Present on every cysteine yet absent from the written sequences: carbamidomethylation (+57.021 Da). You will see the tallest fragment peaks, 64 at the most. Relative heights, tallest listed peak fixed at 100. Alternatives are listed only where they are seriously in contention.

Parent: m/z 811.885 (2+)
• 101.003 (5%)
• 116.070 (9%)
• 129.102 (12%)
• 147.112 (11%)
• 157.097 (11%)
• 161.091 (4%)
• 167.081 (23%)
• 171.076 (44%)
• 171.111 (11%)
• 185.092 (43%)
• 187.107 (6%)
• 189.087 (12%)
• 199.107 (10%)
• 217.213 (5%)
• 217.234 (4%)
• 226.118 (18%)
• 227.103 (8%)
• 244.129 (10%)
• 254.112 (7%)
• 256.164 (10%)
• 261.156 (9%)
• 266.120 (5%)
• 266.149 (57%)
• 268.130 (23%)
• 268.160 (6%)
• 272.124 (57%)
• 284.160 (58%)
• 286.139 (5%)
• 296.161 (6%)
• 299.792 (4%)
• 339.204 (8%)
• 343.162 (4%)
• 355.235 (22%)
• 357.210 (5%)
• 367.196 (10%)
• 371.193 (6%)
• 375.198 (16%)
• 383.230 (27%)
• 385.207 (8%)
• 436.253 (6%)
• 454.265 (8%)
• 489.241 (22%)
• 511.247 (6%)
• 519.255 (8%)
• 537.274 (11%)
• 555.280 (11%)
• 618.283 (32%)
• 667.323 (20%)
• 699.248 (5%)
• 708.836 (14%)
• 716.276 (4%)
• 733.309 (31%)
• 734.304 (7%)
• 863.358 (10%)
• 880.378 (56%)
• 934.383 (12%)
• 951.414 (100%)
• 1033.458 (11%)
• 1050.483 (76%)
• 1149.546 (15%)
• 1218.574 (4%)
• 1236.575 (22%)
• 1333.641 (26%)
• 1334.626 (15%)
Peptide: STTPSVVAFDENNNK (99%)
Mods: none | Matched intensity: 83% | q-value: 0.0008 | Taxon: Anncaliia algerae
Peak assignments:
y1 +K	147.112
y2 +N	261.156
y3 +N	375.198
y4 +N	489.241
y5 +E	618.283
y6 +D	733.309
y7 +F	880.378
y8 +A	951.414
y9 +V	1050.483
y10 +V	1149.546
y11 +S	1236.575
y12 +P	1333.641
y12++	667.323
b2 +ST	189.087
y1-H2O	129.102
y2-NH3	244.129
y6-NH3	716.276
y7-NH3	863.358
y8-NH3	934.383
y9-NH3	1033.458
y11-H2O	1218.574
y13-H2O++	708.836
b2-H2O	171.076
b3-H2O	272.124
b6-H2O	555.280
a2	161.091
PS-CO internal	157.097
PS-H2O internal	167.081
VA internal	171.111
PS internal	185.092
SV internal	187.107
TP internal	199.107
PSV-H2O internal	266.149
TPS-H2O internal	268.130
PSV internal	284.160
TPS internal	286.139
SVVA internal	357.210
PSVV internal	383.230
TPSV internal	385.207
PSVVA internal	454.265

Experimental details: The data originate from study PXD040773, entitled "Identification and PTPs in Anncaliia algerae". Source organism: Anncaliia algerae. Sample details: material: purified polar tubes from germinated spores; extract: total extract: 2.5% SDS with 100 mM DTT. For digestion, trypsin was used. Acquired on Q Exactive HF with HCD.